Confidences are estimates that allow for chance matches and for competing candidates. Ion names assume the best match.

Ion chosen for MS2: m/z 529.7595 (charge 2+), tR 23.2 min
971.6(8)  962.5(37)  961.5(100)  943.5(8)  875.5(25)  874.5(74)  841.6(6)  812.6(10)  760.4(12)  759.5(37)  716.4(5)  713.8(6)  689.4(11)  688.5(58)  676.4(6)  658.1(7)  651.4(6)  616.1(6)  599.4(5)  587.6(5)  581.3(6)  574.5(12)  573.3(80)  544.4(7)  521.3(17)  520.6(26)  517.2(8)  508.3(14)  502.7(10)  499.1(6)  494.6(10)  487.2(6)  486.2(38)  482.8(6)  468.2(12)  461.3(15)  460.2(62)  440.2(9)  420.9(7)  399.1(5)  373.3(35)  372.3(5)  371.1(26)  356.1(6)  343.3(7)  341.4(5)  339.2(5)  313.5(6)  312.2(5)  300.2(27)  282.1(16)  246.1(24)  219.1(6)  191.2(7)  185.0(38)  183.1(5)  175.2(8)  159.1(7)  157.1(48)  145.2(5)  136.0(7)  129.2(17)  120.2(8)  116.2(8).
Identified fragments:
175.2  y1 +R
373.3  y3 +PT
460.2  y4 +S
573.3  y5 +L
688.5  y6 +D
759.5  y7 +A
874.5  y8 +D
961.5  y9 +S
185.0  b2 +PS
300.2  b3 +D
371.1  b4 +A
486.2  b5 +D
599.4  b6 +L
943.5  y9-H2O
282.1  b3-H2O
468.2  b5-H2O
581.3  b6-H2O
157.1  a2
343.3  a4
520.6  precursor-H2O++
461.3  y4 13C
487.2  b5 13C
574.5  y5 13C
689.4  y6 13C
760.4  y7 13C
875.5  y8 13C
962.5  y9 13C
ID: PSDADLSPTR
How sure: 99%
Modified residues: none; Formula: C43H71N13O18; Calculated mass: 1057.5040 Da; Matched intensity: 74%; Source protein: Glycine--tRNA ligase alpha subunit (glyQ, A0AAX3WA08); Location: 2-11; Residues the ladder does not order: P8-T9

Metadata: Material from Methylorubrum extorquens PA1 was analysed. The sample: strain: PA1; material: bacterial cells; setting: in planta (Arabidopsis thaliana phyllosphere). Proteolysis was carried out with trypsin. Recorded with HCD fragmentation (instrument: Orbitrap Fusion). Fragment m/z values are accurate only to about 0.5.